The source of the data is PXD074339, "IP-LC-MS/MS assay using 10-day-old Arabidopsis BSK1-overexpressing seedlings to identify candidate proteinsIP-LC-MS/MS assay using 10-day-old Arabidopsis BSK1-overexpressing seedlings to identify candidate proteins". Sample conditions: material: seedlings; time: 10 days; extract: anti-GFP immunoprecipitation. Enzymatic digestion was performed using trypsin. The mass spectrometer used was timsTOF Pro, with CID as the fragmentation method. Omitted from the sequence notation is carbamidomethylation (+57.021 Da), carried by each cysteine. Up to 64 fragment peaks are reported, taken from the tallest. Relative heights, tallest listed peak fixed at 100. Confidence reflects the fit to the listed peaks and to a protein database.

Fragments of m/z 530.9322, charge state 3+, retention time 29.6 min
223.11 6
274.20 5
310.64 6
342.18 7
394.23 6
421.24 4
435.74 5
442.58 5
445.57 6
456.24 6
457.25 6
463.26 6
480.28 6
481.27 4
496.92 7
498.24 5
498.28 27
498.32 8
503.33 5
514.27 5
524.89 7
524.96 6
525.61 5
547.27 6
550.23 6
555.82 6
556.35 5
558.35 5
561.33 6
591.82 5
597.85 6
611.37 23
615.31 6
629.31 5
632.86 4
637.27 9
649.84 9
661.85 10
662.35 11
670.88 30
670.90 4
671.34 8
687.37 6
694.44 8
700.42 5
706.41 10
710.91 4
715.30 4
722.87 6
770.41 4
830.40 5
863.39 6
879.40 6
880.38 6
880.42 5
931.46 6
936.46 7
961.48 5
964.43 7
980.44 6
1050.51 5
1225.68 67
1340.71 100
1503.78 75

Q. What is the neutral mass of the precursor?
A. Neutral mass: 1589.775 Da; formula: (m/z − 1.00728) × 3.

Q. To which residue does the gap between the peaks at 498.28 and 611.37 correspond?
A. Observed difference: 113.09. Matching residue: leucine or isoleucine (L/I). Residue mass: 113.08.

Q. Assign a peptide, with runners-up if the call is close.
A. SYDDRLETLSHVR
Confidence: secure, 99%

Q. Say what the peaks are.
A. y4 (498.28); y5 (611.37); y7²⁺ (421.24); y9²⁺ (555.82); y10 (1225.68); y11 (1340.71); y12 (1503.78); b5 (637.27); b7 (879.40); b8 (980.44); b9²⁺ (547.27); y3-NH3 (394.23); y4-H2O (480.28); y11-H2O²⁺ (661.85); y11-NH3²⁺ (662.35); a2 (223.11); int(YDDR) (550.23)

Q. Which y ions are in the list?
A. y4, y5, y7, y9, y10, y11 and y12.